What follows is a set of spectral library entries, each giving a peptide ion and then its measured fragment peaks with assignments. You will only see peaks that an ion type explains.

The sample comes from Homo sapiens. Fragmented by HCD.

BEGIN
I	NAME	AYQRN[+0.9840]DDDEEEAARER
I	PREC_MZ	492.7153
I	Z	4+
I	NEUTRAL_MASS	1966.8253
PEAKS
102.055 <115> immonium E
136.076 <840> immonium Y
175.119 <353> y1
207.113 <596> a2
235.107 <67> b2
301.673 <113> y5²⁺
366.194 <214> y6²⁺
430.714 <269> y7²⁺
495.236 <333> y8²⁺
535.895 <88> y13³⁺
536.232 <118> y13³⁺ 13C
552.756 <185> y9²⁺
578.583 <999> y14³⁺
610.262 <245> y10²⁺
632.935 <608> y15³⁺
667.775 <337> y11²⁺
725.285 <108> y12²⁺
END
Confidence: strong, 85%
Not ruled out: AYQ[+0.9840]RNDDDEEEAARER (very weak, 10%)

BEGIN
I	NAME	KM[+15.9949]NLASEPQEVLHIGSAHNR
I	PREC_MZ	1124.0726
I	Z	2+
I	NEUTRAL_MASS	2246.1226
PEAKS
175.118 <266> y1
426.221 <148> y3
454.231 <70> internal PQEV
584.292 <166> y5
641.310 <999> y6
729.383 <408> y13²⁺
754.392 <756> y7
891.451 <799> y8
1004.535 <551> y9
1103.606 <284> y10
1232.631 <215> y11
1360.694 <153> y12
1440.741 <164> y13-NH3
1457.756 <845> y13
1586.801 <124> y14
1673.840 <283> y15
END
Confidence: very strong, 99%

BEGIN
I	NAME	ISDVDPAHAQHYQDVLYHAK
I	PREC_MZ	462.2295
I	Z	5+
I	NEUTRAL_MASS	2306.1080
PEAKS
101.071 <115> immonium Q
110.072 <680> immonium H
129.103 <371> y1-H2O
130.087 <157> y1-NH3
136.076 <999> immonium Y
147.113 <265> y1
173.129 <136> a2
200.140 <63> y2-H2O
201.123 <99> b2
218.151 <121> y2
355.209 <163> y3
518.275 <102> y4
537.268 <78> y13³⁺
631.363 <90> y5
642.315 <62> internal PAHAQH
730.426 <54> y6
805.400 <84> y13²⁺
845.448 <85> y7
889.440 <65> y15²⁺
973.505 <56> y8
END
Confidence: very strong, 99%